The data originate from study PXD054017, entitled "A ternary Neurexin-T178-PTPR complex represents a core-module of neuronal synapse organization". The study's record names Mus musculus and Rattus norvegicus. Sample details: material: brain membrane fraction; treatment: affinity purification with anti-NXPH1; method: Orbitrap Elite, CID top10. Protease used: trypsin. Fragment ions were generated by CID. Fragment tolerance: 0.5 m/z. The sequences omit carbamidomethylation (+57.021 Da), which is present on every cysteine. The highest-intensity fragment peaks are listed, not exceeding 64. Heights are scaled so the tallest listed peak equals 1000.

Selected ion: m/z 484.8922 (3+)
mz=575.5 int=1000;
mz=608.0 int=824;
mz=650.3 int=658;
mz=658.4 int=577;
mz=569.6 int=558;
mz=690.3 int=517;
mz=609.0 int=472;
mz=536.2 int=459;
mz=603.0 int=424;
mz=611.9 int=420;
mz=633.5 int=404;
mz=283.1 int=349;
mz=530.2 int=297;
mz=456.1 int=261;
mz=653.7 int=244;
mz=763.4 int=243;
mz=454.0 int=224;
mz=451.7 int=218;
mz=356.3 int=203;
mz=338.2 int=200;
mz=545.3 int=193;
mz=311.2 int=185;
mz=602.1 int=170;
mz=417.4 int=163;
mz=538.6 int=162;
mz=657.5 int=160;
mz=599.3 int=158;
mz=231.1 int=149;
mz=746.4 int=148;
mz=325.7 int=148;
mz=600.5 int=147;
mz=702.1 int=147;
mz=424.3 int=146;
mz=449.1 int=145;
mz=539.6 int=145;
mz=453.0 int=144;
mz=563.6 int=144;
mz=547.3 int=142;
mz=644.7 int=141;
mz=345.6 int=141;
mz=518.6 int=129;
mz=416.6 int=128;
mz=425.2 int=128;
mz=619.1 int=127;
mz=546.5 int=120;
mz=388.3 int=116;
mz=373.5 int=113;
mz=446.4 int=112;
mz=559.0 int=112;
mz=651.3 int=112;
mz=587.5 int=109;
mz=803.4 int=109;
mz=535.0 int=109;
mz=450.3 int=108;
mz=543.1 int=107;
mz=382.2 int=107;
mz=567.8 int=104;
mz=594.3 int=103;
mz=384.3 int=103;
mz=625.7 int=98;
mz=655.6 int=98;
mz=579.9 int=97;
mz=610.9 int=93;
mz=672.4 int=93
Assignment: TEWLCLNCQTK (prob. 0.99)
Mods: only the fixed ones | Calculated mass: 1451.6537 Da | Error: +0.7 ppm | Bonds covered: 5 of 10 | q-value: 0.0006 | Observed mass: 1451.655 Da | Stretches of unproven order: T1-E2, W3-L4, C8-K11
Peaks accounted for: 536.2 = y4, 650.3 = y5, 325.7 = y5(2+), 763.4 = y6, 382.2 = y6(2+), 611.9 = y9(2+), 231.1 = b2, 530.2 = b4, 690.3 = b5, 345.6 = b5(2+), 803.4 = b6, 603.0 = y9-18(2+) or b9(2+), 651.3 = y5 isotope